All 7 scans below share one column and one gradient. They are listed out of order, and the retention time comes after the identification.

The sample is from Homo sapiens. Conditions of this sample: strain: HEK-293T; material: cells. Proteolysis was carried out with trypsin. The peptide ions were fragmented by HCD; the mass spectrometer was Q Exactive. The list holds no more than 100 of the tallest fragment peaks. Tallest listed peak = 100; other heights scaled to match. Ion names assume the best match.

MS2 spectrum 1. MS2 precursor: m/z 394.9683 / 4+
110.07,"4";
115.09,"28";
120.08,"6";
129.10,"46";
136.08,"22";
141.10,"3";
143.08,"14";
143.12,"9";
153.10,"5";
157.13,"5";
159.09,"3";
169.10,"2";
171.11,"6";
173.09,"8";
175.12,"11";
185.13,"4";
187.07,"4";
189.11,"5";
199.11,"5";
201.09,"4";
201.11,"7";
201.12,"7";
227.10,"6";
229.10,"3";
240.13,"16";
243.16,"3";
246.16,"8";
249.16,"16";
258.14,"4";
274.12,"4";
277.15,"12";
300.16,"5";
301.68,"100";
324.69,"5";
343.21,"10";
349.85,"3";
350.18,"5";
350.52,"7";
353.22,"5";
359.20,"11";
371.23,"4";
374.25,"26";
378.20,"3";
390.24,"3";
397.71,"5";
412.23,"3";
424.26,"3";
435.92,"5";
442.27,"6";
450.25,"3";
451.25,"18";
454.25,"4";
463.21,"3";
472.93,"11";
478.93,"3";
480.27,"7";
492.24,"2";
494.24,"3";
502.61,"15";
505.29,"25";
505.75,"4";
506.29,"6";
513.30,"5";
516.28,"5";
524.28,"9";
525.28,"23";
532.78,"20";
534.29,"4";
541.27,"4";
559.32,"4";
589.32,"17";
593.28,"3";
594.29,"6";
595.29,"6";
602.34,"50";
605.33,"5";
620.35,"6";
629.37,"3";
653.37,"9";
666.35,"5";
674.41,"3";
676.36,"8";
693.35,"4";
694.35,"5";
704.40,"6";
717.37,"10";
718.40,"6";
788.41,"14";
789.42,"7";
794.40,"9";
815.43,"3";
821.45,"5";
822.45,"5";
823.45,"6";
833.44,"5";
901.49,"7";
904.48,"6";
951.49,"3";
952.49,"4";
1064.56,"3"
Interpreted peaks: y1 +R (175.12), y2 +A (246.16), y3 +K (374.25), y4 +M (505.29), y5 +P (602.34), y5²⁺ (301.68), y6 +D (717.37), y7 +A (788.41), y8 +L (901.49), y8²⁺ (451.25), y9 +Y (1064.56), y9²⁺ (532.78), y10²⁺ +L (589.32), y11²⁺ +K (653.37), y11³⁺ (435.92), y12³⁺ +E (478.93), y13³⁺ +A (502.61), b2 +AA (143.08), b5 +EKL (513.30), b6 +Y (676.36), y6-H2O²⁺ (350.18), b13-NH3²⁺ (693.35), a2 (115.09), internal-LA-CO (157.13), internal-AE-CO (173.09), internal-LA (185.13), internal-AD (187.07), internal-AE (201.09), internal-PM-CO (201.11), internal-PM (229.10), internal-EK-H2O (240.13), internal-LY-CO (249.16), internal-EK (258.14), internal-LY (277.15), internal-LAD (300.16), internal-LYL (390.24), internal-AEKL (442.27), internal-YLAD (463.21), internal-EKLY (534.29), imm. Y (136.08)
Assignment: AAEKLYLADPMKAR
Confidence in the match: 0.99
Elution time: 41.7 minutes

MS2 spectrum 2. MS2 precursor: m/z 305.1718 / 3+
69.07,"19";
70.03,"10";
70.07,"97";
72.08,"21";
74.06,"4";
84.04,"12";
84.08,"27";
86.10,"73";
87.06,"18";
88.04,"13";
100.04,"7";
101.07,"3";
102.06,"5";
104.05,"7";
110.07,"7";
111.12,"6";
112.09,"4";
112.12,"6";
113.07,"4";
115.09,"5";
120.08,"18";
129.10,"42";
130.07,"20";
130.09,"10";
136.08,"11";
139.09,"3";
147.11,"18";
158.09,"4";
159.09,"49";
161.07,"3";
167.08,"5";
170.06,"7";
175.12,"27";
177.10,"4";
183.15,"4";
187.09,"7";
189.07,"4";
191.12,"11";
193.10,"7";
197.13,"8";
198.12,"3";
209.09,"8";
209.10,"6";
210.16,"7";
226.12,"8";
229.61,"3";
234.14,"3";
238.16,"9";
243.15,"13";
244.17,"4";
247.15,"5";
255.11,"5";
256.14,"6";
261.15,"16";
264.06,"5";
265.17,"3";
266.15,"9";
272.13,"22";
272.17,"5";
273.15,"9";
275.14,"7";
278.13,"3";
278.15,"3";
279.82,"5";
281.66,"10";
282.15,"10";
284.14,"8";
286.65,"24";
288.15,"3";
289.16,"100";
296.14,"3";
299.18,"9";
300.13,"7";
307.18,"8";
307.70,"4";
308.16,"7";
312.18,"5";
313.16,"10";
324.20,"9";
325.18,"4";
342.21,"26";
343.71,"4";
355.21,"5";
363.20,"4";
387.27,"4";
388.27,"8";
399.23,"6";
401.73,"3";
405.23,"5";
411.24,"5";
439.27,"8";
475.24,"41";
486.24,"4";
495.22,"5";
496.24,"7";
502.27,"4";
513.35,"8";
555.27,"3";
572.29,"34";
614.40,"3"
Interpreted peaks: y1 +R (175.12), y2 +N (289.16), y3 +W (475.24), y4 +P (572.29), y4²⁺ (286.65), b2 +NK (243.15), b3 +V (342.21), b4 +P (439.27), y1-NH3 (158.09), y2-NH3 (272.13), y3-NH3²⁺ (229.61), y4-NH3 (555.27), b2-NH3 (226.12), b2-H2O²⁺ (113.07), b3-H2O (324.20), b3-NH3 (325.18), a1 (87.06), internal-VP (197.13), internal-PW-CO (256.14), internal-PW (284.14), imm. P (70.07), imm. V (72.08), imm. K-NH3 (84.08), imm. R-NH3 (112.09), imm. W (159.09)
Assignment: NKVPWNR
Confidence in the match: 0.98
Elution time: 27.7 minutes

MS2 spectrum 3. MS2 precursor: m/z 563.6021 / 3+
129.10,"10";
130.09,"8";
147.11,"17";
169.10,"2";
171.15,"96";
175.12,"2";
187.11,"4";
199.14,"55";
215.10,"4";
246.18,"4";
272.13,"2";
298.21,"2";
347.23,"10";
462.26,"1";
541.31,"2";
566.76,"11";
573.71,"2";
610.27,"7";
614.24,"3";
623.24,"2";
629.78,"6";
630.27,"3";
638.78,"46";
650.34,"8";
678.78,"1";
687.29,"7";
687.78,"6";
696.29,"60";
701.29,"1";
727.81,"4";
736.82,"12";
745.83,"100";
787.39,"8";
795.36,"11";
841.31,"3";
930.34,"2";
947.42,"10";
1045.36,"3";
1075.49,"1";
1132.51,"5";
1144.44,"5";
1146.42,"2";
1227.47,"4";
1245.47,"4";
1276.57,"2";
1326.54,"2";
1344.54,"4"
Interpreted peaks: y1 +K (147.11), y2 +V (246.18), y3 +T (347.23), y4 +D (462.26), y6 +ST (650.34), y7 +H (787.39), y8 +C(cam) (947.42), y9 +Q (1075.49), y10 +G (1132.51), y10²⁺ (566.76), y11²⁺ +S (610.27), y12 +G (1276.57), y12²⁺ (638.78), y13²⁺ +D (696.29), y14²⁺ +V (745.83), y15²⁺ +V (795.36), b2 +VV (199.14), b3 +V (298.21), y1-H2O (129.10), y1-NH3 (130.09), y12-H2O²⁺ (629.78), y12-NH3²⁺ (630.27), y13-H2O²⁺ (687.29), y13-NH3²⁺ (687.78), y14-H2O²⁺ (736.82), a2 (171.15), internal-VD-CO (187.11), internal-VD (215.10), internal-VDG (272.13)
Assignment: VVVDGSGQC(cam)HSTDTVK
Confidence in the match: 0.99
Elution time: 22.2 minutes

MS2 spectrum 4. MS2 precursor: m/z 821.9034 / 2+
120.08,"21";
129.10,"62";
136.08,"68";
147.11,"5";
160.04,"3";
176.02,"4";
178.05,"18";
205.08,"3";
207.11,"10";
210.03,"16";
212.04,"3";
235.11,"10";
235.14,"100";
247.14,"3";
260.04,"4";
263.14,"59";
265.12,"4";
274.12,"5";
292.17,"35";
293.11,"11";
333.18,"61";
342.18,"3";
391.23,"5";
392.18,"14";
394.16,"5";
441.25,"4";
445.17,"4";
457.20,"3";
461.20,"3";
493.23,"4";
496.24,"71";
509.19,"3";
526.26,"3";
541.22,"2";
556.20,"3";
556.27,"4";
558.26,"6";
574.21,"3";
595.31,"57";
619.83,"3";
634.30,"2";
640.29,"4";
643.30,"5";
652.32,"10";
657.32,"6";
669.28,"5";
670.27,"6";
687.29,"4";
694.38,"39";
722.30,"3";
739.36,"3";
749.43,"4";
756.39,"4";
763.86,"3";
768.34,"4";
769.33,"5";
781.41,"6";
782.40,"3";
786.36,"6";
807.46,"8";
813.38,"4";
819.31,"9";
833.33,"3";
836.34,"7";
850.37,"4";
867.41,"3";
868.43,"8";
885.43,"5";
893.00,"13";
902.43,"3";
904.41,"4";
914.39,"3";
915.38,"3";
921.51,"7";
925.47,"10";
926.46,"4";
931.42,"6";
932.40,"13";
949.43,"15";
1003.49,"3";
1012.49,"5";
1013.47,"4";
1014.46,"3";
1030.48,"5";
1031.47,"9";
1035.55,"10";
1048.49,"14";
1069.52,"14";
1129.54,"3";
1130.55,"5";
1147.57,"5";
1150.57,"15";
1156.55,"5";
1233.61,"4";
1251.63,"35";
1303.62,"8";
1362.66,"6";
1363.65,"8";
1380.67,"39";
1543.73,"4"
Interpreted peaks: y2 +GE (205.08), y3 +K (333.18), y4 +Y (496.24), y5 +V (595.31), y6 +V (694.38), y7 +I (807.46), y8 +N (921.51), y9 +N (1035.55), y10 +D (1150.57), y11 +T (1251.63), y12 +E (1380.67), y13 +Y (1543.73), b2 +VY (263.14), b3 +E (392.18), b4 +T (493.23), b6 +DN (722.30), b7 +N (836.34), b8 +I (949.43), b9 +V (1048.49), b10 +V (1147.57), y11-H2O (1233.61), y12-H2O (1362.66), y12-NH3 (1363.65), y13-NH3²⁺ (763.86), b7-NH3 (819.31), b8-H2O (931.42), b8-NH3 (932.40), b9-H2O (1030.48), b9-NH3 (1031.47), b10-H2O (1129.54), b10-NH3 (1130.55), a2 (235.14), p-NH3²⁺ (813.38), internal-YE-CO (265.12), internal-YK (292.17), internal-YE (293.11), internal-NNI (342.18), internal-VYK (391.23), internal-YET (394.16), internal-NNIV (441.25), internal-TDNN (445.17), internal-DNNI (457.20), internal-YETD (509.19), imm. Y (136.08)
Assignment: VYETDNNIVVYKGE
Confidence in the match: 0.99
Elution time: 43.6 minutes

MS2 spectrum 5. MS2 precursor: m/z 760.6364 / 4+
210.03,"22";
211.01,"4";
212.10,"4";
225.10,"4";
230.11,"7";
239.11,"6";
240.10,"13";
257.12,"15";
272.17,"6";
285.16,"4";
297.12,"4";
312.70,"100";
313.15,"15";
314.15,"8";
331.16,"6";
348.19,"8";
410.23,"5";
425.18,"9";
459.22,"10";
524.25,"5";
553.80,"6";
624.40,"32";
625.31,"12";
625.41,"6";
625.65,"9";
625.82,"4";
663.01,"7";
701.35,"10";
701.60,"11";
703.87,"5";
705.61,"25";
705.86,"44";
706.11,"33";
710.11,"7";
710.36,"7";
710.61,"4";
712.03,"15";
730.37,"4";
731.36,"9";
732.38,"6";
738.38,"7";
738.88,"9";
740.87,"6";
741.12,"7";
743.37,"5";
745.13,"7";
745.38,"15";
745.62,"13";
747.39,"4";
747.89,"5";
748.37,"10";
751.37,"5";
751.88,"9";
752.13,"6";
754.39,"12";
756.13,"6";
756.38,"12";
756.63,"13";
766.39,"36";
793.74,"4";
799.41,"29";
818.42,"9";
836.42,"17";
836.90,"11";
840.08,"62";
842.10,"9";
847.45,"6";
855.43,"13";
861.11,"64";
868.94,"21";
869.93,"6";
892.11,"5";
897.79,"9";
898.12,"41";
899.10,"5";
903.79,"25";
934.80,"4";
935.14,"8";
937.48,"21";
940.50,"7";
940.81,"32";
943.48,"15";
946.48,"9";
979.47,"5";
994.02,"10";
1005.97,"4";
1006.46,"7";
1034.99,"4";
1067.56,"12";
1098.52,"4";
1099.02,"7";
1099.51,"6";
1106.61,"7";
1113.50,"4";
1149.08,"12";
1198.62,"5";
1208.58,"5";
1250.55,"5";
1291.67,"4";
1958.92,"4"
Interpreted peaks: y2 +PR (272.17), y5 +PRV (624.40), y5²⁺ (312.70), y10²⁺ (625.82), y12²⁺ +GV (703.87), y13²⁺ +T (754.39), y14²⁺ +Q (818.42), y15²⁺ +T (868.94), y16²⁺ +H (937.48), y16³⁺ (625.31), y17²⁺ +L (994.02), y17³⁺ (663.01), y18²⁺ +F (1067.56), y18³⁺ (712.03), y19²⁺ +Y (1149.08), y19³⁺ (766.39), y20²⁺ +V (1198.62), y20³⁺ (799.41), y21³⁺ +Q (842.10), y22³⁺ +G (861.11), y23³⁺ +Q (903.79), y24³⁺ +Q (946.48), y24⁴⁺ (710.11), b3 +TTQ (331.16), b4 +Q (459.22), b7 +GQV (743.37), b21²⁺ (1208.58), y13-H2O²⁺ (745.38), b3-H2O (313.15), b15-H2O²⁺ (836.90), p-H2O⁴⁺ (756.13), p-NH3⁴⁺ (756.38), internal-TQ-H2O (212.10), internal-TQ (230.11), internal-HT (239.11), internal-QQ (257.12), internal-GQV (285.16), internal-QQG (314.15), y24⁴⁺ iso1 (710.36), p-NH3⁴⁺ iso1 (756.63)
Assignment: TTQQGQVYFLHTQTGVSTWHDPRVPR
Confidence in the match: 0.99
Elution time: 49.6 minutes

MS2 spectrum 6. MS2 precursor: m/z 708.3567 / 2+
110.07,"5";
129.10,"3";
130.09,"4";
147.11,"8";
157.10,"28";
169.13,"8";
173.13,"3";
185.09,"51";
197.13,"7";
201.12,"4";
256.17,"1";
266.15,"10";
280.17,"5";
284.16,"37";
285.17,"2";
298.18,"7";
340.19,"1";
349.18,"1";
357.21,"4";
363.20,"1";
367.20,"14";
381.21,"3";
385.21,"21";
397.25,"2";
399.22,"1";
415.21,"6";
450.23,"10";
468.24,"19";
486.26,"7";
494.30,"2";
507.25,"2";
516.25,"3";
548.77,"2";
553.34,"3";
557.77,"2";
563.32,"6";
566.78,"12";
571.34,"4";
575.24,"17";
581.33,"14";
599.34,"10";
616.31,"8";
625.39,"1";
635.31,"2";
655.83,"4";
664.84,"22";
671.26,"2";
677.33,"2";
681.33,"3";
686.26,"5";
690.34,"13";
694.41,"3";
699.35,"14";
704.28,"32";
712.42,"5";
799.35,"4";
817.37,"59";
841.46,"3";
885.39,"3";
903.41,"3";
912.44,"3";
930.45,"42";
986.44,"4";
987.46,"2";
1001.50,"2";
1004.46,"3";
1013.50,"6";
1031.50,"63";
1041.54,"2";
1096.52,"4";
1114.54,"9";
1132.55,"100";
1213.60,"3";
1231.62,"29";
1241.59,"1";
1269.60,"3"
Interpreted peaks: y1 +K (147.11), y3 +MH (415.21), y4 +C(cam) (575.24), y5 +E (704.28), y6 +L (817.37), y7 +L (930.45), y8 +T (1031.50), y8²⁺ (516.25), y9²⁺ +T (566.78), y10 +V (1231.62), y10²⁺ (616.31), y11²⁺ +P (664.84), b2 +SP (185.09), b3 +V (284.16), b4 +T (385.21), b5 +T (486.26), b6 +L (599.34), b7 +L (712.42), b8 +E (841.46), b9 +C(cam) (1001.50), b11 +MH (1269.60), b11²⁺ (635.31), y1-H2O (129.10), y1-NH3 (130.09), y6-H2O (799.35), y7-H2O (912.44), y8-H2O (1013.50), y8-H2O²⁺ (507.25), y9-H2O²⁺ (557.77), y10-H2O (1213.60), y11-H2O²⁺ (655.83), b3-H2O (266.15), b4-H2O (367.20), b5-H2O (468.24), b6-H2O (581.33), b7-H2O (694.41), b10-H2O (1114.54), a2 (157.10), a3 (256.17), a4 (357.21), a6 (571.34), p-H2O²⁺ (699.35), internal-PV-CO (169.13), internal-VT-CO (173.13), internal-PV (197.13), internal-VT (201.12), internal-PVT-H2O (280.17), internal-PVT (298.18), internal-PVTT (399.22), internal-PVTTLL (625.39), imm. H (110.07)
Assignment: SPVTTLLEC(cam)MHK
Confidence in the match: 0.99
Elution time: 58.6 minutes

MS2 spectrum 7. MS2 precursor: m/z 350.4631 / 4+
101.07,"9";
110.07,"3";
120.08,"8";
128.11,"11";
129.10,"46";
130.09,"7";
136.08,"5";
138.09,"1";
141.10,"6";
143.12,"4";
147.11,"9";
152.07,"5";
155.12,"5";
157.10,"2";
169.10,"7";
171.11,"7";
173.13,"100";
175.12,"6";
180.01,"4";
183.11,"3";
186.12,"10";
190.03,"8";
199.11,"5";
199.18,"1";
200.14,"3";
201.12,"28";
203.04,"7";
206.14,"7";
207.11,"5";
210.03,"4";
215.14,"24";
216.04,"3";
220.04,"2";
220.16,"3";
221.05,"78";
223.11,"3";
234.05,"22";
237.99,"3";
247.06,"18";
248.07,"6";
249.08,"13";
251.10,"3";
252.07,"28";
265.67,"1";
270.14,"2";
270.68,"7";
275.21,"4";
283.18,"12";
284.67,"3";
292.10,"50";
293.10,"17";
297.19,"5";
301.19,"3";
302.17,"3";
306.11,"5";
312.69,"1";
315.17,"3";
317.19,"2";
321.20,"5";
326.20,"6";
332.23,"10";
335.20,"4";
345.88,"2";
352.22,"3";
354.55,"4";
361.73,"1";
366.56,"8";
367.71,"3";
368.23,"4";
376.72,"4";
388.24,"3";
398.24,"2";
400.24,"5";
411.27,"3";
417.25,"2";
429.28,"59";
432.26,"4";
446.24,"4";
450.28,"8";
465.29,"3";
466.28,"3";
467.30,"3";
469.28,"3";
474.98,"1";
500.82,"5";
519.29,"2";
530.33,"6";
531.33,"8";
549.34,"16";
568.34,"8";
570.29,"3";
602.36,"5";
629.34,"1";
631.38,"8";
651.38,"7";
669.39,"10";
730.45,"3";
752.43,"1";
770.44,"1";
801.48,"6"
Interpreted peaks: y1 +K (147.11), y2 +K (275.21), y3 +G (332.23), y4 +P (429.28), y4²⁺ (215.14), y5 +T (530.33), y5²⁺ (265.67), y6 +T (631.38), y7 +V (730.45), y8 +A (801.48), y9²⁺ +K (465.29), y10²⁺ +A (500.82), y11²⁺ +P (549.34), y11³⁺ (366.56), y12³⁺ +T (400.24), b2 +TV (201.12), b3 +T (302.17), b7 (669.39), b7²⁺ (335.20), y1-H2O (129.10), y1-NH3 (130.09), y4-H2O (411.27), b2-H2O (183.11), b7-H2O (651.38), b7-H2O²⁺ (326.20), a2 (173.13), internal-TPA (270.14), internal-PGK (283.18), internal-PAK (297.19), internal-PAKA (368.23), internal-TPAK (398.24), internal-PAKAV (467.30), internal-PAKAVT (568.34)
Assignment: TVTPAKAVTTPGKK
Confidence in the match: 0.99
Elution time: 19.1 minutes